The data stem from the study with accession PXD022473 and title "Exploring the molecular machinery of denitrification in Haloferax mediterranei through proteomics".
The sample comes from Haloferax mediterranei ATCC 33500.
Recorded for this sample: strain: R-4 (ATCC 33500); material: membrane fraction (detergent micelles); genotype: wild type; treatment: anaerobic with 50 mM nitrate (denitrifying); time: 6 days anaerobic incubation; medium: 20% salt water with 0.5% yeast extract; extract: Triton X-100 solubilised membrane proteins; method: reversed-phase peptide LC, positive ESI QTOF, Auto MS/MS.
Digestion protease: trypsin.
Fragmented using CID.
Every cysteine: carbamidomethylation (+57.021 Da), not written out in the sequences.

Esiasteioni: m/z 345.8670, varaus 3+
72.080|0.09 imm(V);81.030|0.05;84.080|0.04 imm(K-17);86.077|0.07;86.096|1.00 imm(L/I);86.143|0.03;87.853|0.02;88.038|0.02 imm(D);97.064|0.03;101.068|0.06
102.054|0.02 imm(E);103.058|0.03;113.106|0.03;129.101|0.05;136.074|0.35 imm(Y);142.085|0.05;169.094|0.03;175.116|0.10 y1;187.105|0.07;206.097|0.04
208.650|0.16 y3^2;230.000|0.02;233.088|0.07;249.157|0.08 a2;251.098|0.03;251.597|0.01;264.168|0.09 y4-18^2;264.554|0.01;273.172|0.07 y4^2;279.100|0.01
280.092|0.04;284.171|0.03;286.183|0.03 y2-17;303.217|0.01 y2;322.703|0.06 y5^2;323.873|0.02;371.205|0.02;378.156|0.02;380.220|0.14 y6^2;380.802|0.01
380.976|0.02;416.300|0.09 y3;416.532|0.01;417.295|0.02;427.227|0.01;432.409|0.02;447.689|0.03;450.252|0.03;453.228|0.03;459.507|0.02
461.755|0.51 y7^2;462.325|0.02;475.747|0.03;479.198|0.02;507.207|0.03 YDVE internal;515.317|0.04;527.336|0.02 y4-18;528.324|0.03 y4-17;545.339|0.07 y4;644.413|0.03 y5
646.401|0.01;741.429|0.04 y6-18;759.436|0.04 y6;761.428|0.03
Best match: LYDVELKR
Est. probability: 99%
Other candidates: none
Modified residues: none
Chemical formula: C47H78N12O14
Calculated mass: 1034.5760 Da
Share of listed intensity explained: 72%
Observed mass: 1034.579 Da